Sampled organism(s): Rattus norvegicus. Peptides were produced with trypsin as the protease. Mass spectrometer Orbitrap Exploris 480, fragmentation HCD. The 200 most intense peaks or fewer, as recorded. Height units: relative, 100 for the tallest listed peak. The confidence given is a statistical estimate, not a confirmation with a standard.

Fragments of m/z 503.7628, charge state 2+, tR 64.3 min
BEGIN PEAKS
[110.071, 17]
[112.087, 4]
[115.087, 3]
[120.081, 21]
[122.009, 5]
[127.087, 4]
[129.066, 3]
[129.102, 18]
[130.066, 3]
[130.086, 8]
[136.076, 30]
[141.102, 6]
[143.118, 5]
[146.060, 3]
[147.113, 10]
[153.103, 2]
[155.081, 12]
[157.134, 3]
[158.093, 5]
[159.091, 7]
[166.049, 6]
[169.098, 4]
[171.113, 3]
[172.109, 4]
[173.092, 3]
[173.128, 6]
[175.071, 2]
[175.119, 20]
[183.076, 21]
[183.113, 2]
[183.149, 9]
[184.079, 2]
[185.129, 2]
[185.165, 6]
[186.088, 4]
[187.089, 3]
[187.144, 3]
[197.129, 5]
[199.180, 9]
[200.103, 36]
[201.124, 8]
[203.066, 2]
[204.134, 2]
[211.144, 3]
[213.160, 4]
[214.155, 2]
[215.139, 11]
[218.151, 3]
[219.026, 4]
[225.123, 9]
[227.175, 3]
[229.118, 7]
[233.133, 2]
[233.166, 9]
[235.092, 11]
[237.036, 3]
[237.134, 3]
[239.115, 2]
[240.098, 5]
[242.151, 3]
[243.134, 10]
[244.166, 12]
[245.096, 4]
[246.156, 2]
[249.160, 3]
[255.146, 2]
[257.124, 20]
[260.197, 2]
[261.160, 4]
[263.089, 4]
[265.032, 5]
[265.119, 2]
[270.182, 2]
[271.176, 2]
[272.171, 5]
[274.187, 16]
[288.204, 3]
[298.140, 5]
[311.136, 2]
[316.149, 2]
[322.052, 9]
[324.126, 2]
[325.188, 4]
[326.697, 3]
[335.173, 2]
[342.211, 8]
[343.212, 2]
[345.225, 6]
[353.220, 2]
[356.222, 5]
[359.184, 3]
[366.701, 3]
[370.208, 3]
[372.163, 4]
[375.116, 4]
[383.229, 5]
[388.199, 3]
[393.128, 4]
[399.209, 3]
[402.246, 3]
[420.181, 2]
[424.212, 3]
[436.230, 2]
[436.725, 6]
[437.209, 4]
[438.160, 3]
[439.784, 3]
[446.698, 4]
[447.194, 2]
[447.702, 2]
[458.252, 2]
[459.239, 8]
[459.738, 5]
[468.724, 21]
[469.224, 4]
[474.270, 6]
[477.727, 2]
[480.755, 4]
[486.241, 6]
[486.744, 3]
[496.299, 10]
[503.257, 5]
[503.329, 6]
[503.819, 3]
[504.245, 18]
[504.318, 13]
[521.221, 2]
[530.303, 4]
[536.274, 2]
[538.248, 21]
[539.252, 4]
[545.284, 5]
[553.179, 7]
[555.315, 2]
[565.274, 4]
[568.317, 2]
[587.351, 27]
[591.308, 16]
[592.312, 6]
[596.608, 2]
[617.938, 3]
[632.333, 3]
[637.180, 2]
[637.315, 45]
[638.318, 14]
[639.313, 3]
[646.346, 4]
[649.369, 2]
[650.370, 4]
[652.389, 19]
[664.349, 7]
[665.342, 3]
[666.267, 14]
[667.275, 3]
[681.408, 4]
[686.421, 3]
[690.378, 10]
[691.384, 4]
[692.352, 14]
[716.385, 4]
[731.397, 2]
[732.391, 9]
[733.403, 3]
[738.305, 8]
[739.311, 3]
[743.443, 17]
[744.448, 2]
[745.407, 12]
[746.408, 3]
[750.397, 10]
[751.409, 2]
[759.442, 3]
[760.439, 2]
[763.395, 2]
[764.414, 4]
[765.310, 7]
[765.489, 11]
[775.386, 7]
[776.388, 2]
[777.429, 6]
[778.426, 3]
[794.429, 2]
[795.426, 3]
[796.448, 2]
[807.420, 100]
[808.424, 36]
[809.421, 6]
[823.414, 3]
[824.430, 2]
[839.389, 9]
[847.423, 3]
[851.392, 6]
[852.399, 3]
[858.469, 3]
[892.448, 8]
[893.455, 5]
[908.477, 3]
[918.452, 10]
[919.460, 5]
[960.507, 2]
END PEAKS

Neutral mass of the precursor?
Evaluating 2 × (m/z − 1.00728) gives 1005.511 Da.

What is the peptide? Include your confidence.
1. AQGIVTC[+45.9877]LR (99%)

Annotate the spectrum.
175.119  y(1) +R
288.204  y(2) +L
538.248  y(4) +TC[+45.9877]
637.315  y(5) +V
750.397  y(6) +I
807.420  y(7) +G
200.103  b(2) +AQ
257.124  b(3) +G
370.208  b(4) +I
158.093  y(1)-NH3
271.176  y(2)-NH3
521.221  y(4)-NH3
732.391  y(6)-H2O
366.701  y(6)-H2O++
918.452  y(8)-NH3
459.239  y(8)-H2O++
183.076  b(2)-NH3
239.115  b(3)-H2O
240.098  b(3)-NH3
172.109  a(2)
342.211  a(4)
270.182  internal-GIV
112.087  imm(R-NH3)
184.079  b(2)-NH3 isotope
343.212  a(4) isotope
459.738  y(8)-H2O++ isotope
539.252  y(4) isotope
638.318  y(5) isotope
808.424  y(7) isotope
809.421  y(7) 2nd isotope
919.460  y(8)-NH3 isotope